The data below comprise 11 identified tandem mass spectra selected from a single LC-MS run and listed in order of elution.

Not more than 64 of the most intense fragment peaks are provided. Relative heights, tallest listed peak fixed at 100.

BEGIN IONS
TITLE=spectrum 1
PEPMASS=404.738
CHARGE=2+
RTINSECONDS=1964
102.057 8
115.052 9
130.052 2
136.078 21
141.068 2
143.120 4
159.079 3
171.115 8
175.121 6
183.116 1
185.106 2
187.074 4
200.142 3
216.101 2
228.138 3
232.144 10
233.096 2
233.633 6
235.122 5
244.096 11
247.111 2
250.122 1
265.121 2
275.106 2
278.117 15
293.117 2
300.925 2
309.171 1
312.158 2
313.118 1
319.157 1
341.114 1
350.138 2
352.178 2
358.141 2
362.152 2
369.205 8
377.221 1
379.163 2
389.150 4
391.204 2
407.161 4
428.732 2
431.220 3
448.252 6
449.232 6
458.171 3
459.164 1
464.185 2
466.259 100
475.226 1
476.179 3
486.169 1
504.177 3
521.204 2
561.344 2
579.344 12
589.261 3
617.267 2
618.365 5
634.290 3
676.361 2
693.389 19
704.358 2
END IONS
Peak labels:
579.344 → y(5)
159.079 → b(2) +TG
141.068 → b(2)-H2O
136.078 → Imm-Y
Candidates, best first:
* TGAYVIGK | 85%
Matched intensity: 11% | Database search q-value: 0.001 | Source protein: NAD(P)-dependent oxidoreductase (CKN69_07345, A0A7Z8G4B1) | Residues whose order the peaks leave open: T1-G2, Y4-K8

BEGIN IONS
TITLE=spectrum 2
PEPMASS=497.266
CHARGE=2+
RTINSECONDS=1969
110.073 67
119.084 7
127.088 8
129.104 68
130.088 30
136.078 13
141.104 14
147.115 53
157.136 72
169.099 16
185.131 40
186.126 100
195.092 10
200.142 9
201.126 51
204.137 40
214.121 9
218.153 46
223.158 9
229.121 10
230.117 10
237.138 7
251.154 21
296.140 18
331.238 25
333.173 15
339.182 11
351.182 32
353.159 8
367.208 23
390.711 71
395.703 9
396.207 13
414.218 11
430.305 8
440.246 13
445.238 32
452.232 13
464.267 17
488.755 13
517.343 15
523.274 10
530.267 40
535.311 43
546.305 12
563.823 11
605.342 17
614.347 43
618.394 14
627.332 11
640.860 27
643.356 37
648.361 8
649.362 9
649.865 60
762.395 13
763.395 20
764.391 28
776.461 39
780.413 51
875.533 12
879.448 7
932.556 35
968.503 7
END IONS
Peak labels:
147.115 → y(1) +K
204.137 → y(2) +G
530.267 → y(4) +YY
643.356 → y(5) +L
780.413 → y(6) +H
390.711 → y(6)²⁺
440.246 → y(7)²⁺ +V
214.121 → b(2) +NV
351.182 → b(3) +H
464.267 → b(4) +L
627.332 → b(5) +Y
395.703 → b(6)²⁺ +Y
129.104 → y(1)-H2O
130.088 → y(1)-NH3
333.173 → b(3)-H2O
186.126 → a(2)
488.755 → prec-NH3²⁺
414.218 → int HLY
110.073 → Imm-H
136.078 → Imm-Y
Candidates, best first:
* NVHLYYGK | 99%
Matched intensity: 43% | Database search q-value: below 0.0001 | Source protein: Phosphate ABC transporter ATP-binding protein (pstB, A0A2R7ZY39) | Residues whose order the peaks leave open: none

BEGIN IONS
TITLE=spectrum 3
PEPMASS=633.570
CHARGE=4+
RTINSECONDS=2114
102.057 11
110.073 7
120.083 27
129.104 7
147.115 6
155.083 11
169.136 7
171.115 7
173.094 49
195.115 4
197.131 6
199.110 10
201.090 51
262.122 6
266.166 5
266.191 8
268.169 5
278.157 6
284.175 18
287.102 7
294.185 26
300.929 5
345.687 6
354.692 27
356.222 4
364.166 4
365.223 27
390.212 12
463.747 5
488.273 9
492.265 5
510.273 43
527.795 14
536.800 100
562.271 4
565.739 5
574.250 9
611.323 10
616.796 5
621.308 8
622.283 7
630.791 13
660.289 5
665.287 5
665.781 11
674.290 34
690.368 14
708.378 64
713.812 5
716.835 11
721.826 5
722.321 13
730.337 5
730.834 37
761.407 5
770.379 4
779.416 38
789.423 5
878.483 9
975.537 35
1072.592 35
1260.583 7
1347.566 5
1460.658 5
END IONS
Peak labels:
147.115 → y(1) +K
284.175 → y(2) +H
510.273 → y(4) +PE
611.323 → y(5) +T
708.378 → y(6) +P
354.692 → y(6)²⁺
779.416 → y(7) +A
390.212 → y(7)²⁺
878.483 → y(8) +V
975.537 → y(9) +P
488.273 → y(9)²⁺
1072.592 → y(10) +P
536.800 → y(10)²⁺
201.090 → b(2) +AE
730.337 → b(13)²⁺
129.104 → y(1)-H2O
266.166 → y(2)-H2O
492.265 → y(4)-H2O
690.368 → y(6)-H2O
345.687 → y(6)-H2O²⁺
761.407 → y(7)-H2O
527.795 → y(10)-H2O²⁺
665.287 → b(12)-NH3²⁺
721.826 → b(13)-NH3²⁺
173.094 → a(2)
169.136 → int PV-CO
171.115 → int VA
195.115 → int PP
197.131 → int PV
199.110 → int PT
262.122 → int FN
268.169 → int PVA
294.185 → int PPV
364.166 → int PEH
365.223 → int PPVA
562.271 → int PTPEH
102.057 → Imm-E
110.073 → Imm-H
120.083 → Imm-F
Candidates, best first:
* AEFNDNKQNNGNIPPVAPTPEHK | 90%
Matched intensity: 76% | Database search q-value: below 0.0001 | Source protein: Stress response regulator gls24 homolog (CKN69_00100, A0A7Z8G6Y4) | Residues whose order the peaks leave open: A1-E2, F3-I13, P20-E21

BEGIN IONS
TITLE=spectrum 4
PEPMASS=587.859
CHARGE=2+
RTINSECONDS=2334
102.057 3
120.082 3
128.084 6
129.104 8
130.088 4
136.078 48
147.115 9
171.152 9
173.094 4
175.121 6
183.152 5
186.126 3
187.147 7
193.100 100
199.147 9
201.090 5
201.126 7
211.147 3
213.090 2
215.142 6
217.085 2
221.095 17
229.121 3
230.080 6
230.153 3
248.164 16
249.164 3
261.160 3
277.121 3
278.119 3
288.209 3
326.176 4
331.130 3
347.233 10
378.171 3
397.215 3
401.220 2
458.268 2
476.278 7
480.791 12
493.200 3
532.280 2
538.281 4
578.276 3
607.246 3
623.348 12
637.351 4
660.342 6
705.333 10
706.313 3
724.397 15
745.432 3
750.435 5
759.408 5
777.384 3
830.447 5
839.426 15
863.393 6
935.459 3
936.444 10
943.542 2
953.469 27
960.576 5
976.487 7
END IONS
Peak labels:
175.121 → y(1) +R
401.220 → y(3) +PE
538.281 → y(4) +H
637.351 → y(5) +V
750.435 → y(6) +I
960.576 → y(8) +PI
480.791 → y(8)²⁺
215.142 → b(2) +IT
943.542 → y(8)-NH3
187.147 → a(2)
102.057 → Imm-E
Candidates, best first:
* ITPIIVHPER | 90%
Matched intensity: 11% | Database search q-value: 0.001 | Residues whose order the peaks leave open: I1-T2, P3-I4, P8-E9

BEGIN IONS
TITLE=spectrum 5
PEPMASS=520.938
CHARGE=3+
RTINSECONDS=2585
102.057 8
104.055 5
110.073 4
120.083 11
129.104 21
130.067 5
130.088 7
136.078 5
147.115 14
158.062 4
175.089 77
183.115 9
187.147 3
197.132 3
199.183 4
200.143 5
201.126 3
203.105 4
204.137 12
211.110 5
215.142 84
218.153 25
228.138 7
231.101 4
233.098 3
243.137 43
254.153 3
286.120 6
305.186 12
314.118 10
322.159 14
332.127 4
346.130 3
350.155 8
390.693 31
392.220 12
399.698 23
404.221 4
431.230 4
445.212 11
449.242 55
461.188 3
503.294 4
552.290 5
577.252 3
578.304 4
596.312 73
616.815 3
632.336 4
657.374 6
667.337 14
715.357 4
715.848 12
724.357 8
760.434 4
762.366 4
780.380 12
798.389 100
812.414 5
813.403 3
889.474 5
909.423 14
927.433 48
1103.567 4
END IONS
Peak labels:
147.115 → y(1) +K
218.153 → y(2) +A
404.221 → y(4) +AD
503.294 → y(5) +V
632.336 → y(6) +E
760.434 → y(7) +K
889.474 → y(8) +E
1103.567 → y(10) +DV
552.290 → y(10)²⁺
616.815 → y(11)²⁺ +E
667.337 → y(12)²⁺ +T
724.357 → y(13)²⁺ +N
228.138 → b(2) +LN
129.104 → y(1)-H2O
130.088 → y(1)-NH3
201.126 → y(2)-NH3
715.357 → y(13)-H2O²⁺
715.848 → y(13)-NH3²⁺
211.110 → b(2)-NH3
200.143 → a(2)
102.057 → Imm-E
Candidates, best first:
* LNTEDVEKEVADAK | 99%
Matched intensity: 18% | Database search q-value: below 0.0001 | Residues whose order the peaks leave open: D5-V6, A11-D12

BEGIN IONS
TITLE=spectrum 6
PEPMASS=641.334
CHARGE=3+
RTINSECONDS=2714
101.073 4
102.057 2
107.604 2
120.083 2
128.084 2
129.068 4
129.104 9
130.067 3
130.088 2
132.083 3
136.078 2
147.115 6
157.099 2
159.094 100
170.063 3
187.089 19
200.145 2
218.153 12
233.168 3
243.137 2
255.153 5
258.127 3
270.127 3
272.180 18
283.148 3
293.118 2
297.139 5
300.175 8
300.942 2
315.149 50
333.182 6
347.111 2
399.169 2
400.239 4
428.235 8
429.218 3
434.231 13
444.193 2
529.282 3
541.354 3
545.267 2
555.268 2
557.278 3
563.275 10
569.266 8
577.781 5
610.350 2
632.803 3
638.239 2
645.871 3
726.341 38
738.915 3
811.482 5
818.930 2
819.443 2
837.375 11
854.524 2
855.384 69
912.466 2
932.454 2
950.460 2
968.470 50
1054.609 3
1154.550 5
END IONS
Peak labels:
147.115 → y(1) +K
272.180 → y(5)²⁺
811.482 → y(8) +PNG
610.350 → y(12)²⁺
645.871 → y(13)²⁺ +A
738.915 → y(14)²⁺ +W
818.930 → y(15)²⁺ +C[Carbamidomethyl]
157.099 → b(2) +VG
130.088 → y(1)-NH3
129.104 → a(2)
102.057 → Imm-E
159.094 → Imm-W
Candidates, best first:
* VGEC[Carbamidomethyl]WAISAHPNGPSIVK | 90%
Matched intensity: 27% | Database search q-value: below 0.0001 | Source protein: Mannose-6-phosphate isomerase (manA, A0AAW8R8Z0) | Residues whose order the peaks leave open: V1-G2, I7-H10, P11-G13, P14-V17
Likely interfering peptide: GAWLEYETDAK (2+), giving b(2) 129.068, y(2) 218.153, b(3) 315.149, y(3) 333.182, b(4) 428.235, y(4) 434.231, b(5) 557.278, y(5) 563.275, y(6) 726.341, y(7) 855.384, y(8) 968.470, y(9) 1154.550

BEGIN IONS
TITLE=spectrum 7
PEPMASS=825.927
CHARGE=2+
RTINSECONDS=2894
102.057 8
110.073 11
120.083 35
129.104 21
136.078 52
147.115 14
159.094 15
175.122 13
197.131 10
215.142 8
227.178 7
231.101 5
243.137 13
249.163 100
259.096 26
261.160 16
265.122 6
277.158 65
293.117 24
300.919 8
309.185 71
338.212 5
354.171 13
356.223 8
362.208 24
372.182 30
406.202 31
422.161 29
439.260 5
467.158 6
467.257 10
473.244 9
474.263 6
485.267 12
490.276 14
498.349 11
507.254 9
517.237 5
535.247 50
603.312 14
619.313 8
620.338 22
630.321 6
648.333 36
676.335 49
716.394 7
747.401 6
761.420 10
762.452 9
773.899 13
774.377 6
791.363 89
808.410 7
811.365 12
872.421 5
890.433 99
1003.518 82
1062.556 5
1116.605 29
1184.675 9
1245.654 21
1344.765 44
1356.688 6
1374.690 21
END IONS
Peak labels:
147.115 → y(1) +K
261.160 → y(2) +N
362.208 → y(3) +T
619.313 → y(5) +EQ
676.335 → y(6) +G
791.363 → y(7) +D
890.433 → y(8) +V
1003.518 → y(9) +L
1116.605 → y(10) +L
1245.654 → y(11) +E
1374.690 → y(12) +E
277.158 → b(2) +LY
406.202 → b(3) +E
535.247 → b(4) +E
648.333 → b(5) +L
761.420 → b(6) +L
129.104 → y(1)-H2O
473.244 → y(4)-NH3
872.421 → y(8)-H2O
1356.688 → y(12)-H2O
517.237 → b(4)-H2O
630.321 → b(5)-H2O
249.163 → a(2)
507.254 → a(4)
620.338 → a(5)
215.142 → int EL-CO
227.178 → int LL
231.101 → int EE-CO
243.137 → int EL
259.096 → int EE
265.122 → int YE-CO
293.117 → int YE
338.212 → int ELL-H2O
354.171 → int EEL-H2O
356.223 → int ELL
372.182 → int EEL
422.161 → int YEE
485.267 → int EELL
102.057 → Imm-E
136.078 → Imm-Y
Candidates, best first:
* LYEELLVDGEQTNK | 99%
Matched intensity: 76% | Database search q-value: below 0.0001 | Source protein: Polysaccharide biosynthesis protein (CKN69_01930, A0A2R7ZYX8) | Residues whose order the peaks leave open: L1-Y2, E10-Q11

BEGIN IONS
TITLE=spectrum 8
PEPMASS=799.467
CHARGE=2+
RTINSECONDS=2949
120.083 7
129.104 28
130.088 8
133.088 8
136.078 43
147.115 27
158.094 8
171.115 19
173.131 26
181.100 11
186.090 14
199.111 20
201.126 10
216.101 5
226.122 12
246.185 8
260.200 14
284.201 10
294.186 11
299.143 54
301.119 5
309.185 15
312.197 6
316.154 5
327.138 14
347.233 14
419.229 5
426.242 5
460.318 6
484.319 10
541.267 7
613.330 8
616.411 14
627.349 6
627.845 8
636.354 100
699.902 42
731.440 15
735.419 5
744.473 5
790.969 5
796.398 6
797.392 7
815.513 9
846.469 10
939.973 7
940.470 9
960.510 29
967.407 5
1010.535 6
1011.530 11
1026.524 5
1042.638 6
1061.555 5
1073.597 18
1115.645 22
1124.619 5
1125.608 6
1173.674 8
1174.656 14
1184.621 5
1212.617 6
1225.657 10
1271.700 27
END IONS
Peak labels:
147.115 → y(1) +K
260.200 → y(2) +L
744.473 → y(7)
815.513 → y(8) +A
1042.638 → y(10) +NL
1173.674 → y(11) +M
699.902 → y(13)²⁺ +PQ
735.419 → y(14)²⁺ +A
1225.657 → b(12)
613.330 → b(12)²⁺
129.104 → y(1)-H2O
130.088 → y(1)-NH3
419.229 → b(8)-NH3²⁺
Candidates, best first:
* KAPQMNLATAQAILK | 99%
Matched intensity: 20% | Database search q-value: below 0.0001 | Source protein: 3-hydroxy-3-methylglutaryl coenzyme A reductase (CKN69_05810, A0A7Z8G4N7) | Residues whose order the peaks leave open: P3-Q4, N6-L7, T9-A12

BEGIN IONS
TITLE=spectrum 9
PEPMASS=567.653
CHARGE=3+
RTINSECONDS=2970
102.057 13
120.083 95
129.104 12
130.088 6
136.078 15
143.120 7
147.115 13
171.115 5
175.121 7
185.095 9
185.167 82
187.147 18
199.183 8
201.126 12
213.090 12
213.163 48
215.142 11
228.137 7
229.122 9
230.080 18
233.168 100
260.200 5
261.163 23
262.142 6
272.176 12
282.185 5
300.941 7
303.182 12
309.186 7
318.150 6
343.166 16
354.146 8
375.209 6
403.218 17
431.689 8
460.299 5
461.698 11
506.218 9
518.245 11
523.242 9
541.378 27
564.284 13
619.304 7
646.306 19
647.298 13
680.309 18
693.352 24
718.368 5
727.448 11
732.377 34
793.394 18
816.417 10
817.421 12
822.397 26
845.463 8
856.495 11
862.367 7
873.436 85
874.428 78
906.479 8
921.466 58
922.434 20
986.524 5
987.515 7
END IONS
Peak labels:
147.115 → y(1) +K
260.200 → y(2) +I
187.147 → y(3)²⁺ +L
541.378 → y(5) +PA
727.448 → y(7) +AD
856.495 → y(8) +E
354.146 → b(3) +TDH
564.284 → b(5) +PL
732.377 → b(7) +PA
845.463 → b(8) +I
129.104 → y(1)-H2O
130.088 → y(1)-NH3
102.057 → Imm-E
Candidates, best first:
* TDHPLPAIEADPALIK | 90%
Matched intensity: 15% | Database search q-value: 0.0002 | Source protein: histidine kinase (CKN69_04490, A0A7Z8CZ80) | Residues whose order the peaks leave open: T1-H3, P4-L5, P6-A7, A10-D11, P12-A13
Likely interfering peptide: FLGGIQDMPR (2+), giving y(1) 175.121, b(2) 261.163, y(2) 272.176, b(4) 375.209, y(3) 403.218, y(4) 518.245, y(5) 646.306, y(7) 816.417, y(8) 873.436, y(9) 986.524

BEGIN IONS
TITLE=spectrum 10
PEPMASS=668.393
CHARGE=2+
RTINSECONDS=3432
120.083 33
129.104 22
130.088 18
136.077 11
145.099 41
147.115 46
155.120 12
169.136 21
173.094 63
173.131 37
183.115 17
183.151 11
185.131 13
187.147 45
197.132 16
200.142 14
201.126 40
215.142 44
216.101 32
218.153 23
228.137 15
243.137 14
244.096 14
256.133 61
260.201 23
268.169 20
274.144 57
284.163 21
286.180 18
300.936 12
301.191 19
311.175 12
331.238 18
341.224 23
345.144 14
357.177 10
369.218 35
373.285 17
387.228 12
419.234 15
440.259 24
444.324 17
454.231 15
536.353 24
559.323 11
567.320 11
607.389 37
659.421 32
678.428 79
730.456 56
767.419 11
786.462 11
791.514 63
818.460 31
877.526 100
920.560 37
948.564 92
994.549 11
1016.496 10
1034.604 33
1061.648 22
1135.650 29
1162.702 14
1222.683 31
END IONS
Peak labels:
147.115 → y(1) +K
260.201 → y(2) +I
373.285 → y(3) +L
536.353 → y(4) +Y
607.389 → y(5) +A
678.428 → y(6) +A
791.514 → y(7) +L
920.560 → y(8) +E
1034.604 → y(9) +N
1135.650 → y(10) +T
1222.683 → y(11) +S
201.126 → b(2) +IS
129.104 → y(1)-H2O
130.088 → y(1)-NH3
559.323 → y(10)-H2O²⁺
183.115 → b(2)-H2O
284.163 → b(3)-H2O
173.131 → a(2)
345.144 → int TNE
419.234 → int LAAY
136.077 → Imm-Y
Candidates, best first:
* ISTNELAAYLIK | 90%
Matched intensity: 35% | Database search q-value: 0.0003 | Source protein: 3-dehydroquinate synthase (aroB, A0A7Z8D056) | Residues whose order the peaks leave open: none
Likely interfering peptide: TATLAFASQLLAK (2+), giving b(2) 173.094, y(2) 218.153, b(3) 274.144, y(3) 331.238, b(4) 387.228, y(4) 444.324, y(6) 659.421, y(7) 730.456, y(8) 877.526, y(9) 948.564, y(10) 1061.648, y(11) 1162.702

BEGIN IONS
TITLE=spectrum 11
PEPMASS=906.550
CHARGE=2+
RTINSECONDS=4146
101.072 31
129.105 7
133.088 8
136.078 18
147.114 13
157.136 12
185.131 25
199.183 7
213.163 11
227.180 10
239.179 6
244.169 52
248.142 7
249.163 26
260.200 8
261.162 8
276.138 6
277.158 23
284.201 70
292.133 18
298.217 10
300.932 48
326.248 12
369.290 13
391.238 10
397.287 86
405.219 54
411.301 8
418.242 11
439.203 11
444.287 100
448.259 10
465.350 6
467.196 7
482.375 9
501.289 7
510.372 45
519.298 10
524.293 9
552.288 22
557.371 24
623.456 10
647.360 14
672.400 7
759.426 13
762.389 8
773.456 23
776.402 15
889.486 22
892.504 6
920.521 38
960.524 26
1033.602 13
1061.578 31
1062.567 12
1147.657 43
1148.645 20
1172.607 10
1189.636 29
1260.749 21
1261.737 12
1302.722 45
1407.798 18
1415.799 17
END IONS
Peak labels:
147.114 → y(1) +K
244.169 → y(2) +P
391.238 → y(3) +F
448.259 → y(4) +G
519.298 → y(5) +A
647.360 → y(6) +Q
776.402 → y(7) +E
889.486 → y(8) +L
960.524 → y(9) +A
1061.578 → y(10) +T
1189.636 → y(11) +Q
1302.722 → y(12) +L
1415.799 → y(13) +I
185.131 → b(2) +AI
284.201 → b(3) +V
397.287 → b(4) +L
510.372 → b(5) +I
623.456 → b(6) +L
129.105 → y(1)-H2O
1172.607 → y(11)-NH3
157.136 → a(2)
369.290 → a(4)
482.375 → a(5)
199.183 → int LI-CO
213.163 → int IV
227.180 → int LI
276.138 → int AGF
326.248 → int IVL
101.072 → Imm-Q
Candidates, best first:
* AIVLILQTALEQAGFPK | 99%
Matched intensity: 49% | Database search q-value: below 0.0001 | Source protein: Gamma-glutamyl phosphate reductase (proA, A0A7Z8D065) | Residues whose order the peaks leave open: A1-I2
Likely interfering peptide: IYQFINLFTDIPSLK (2+), giving y(2) 260.200, b(2) 277.158, b(3) 405.219, y(4) 444.287, b(4) 552.288, y(5) 557.371, y(6) 672.400, b(7) 892.504, y(8) 920.521, y(9) 1033.602, y(12) 1407.798

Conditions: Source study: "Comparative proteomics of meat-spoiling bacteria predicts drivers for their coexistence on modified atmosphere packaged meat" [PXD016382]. Sample details: material: bacterial cells; medium: meat simulation medium; time: exponential growth phase. The proteins had been digested by trypsin. Recorded with HCD fragmentation (instrument: Q Exactive HF-X).